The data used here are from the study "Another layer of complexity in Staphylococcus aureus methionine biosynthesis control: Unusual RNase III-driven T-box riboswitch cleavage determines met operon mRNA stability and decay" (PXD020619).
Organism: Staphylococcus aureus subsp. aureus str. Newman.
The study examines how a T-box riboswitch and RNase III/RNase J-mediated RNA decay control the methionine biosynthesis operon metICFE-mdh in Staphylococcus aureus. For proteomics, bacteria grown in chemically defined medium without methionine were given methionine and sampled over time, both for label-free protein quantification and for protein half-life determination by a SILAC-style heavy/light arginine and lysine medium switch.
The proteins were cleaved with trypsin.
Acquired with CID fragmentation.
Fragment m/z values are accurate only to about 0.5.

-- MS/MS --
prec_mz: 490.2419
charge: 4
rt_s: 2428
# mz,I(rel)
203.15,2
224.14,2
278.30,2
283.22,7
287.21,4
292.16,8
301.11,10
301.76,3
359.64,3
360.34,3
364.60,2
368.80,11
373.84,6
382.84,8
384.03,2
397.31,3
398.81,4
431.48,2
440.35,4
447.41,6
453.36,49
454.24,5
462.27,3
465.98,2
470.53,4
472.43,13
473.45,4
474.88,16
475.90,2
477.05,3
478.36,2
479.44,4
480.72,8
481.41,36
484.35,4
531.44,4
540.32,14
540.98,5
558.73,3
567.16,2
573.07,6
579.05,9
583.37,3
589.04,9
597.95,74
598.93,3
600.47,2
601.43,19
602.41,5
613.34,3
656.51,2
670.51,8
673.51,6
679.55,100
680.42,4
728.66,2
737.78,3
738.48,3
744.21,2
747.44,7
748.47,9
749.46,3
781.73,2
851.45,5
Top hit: SK[+8.0142]FTEYDNK[+8.0142]TDESIEK[+8.0142], probability 99%
Mods: a heavy SILAC label on K2, a heavy SILAC label on K9 and a heavy SILAC label on K16 | Molecular formula: C65[13C]18H128N14[15N]6O33 | Calculated mass: 1956.9379 Da | Precursor mass error: +0.3 ppm | Explained intensity: 58% | Protein's organism: Staphylococcus aureus | Neutral mass: 1956.938 Da | Order not fixed by the main ion series: S1-K2, F3-T4, N8-D11, I14-K16
Peak labels: b2 (224.14); b5-H2O 2+ (292.16); b5 2+ (301.11); y3 (397.31); y11 3+ (453.36); b4 (472.43); b4 isotope (473.45); y4 (484.35); y9 2+ (540.32); y14 3+ (579.05); y10-H2O 2+ (589.04); y10 2+ (597.95); b5 (601.43); b5 isotope (602.41); y5 (613.34); y11 2+ (679.55)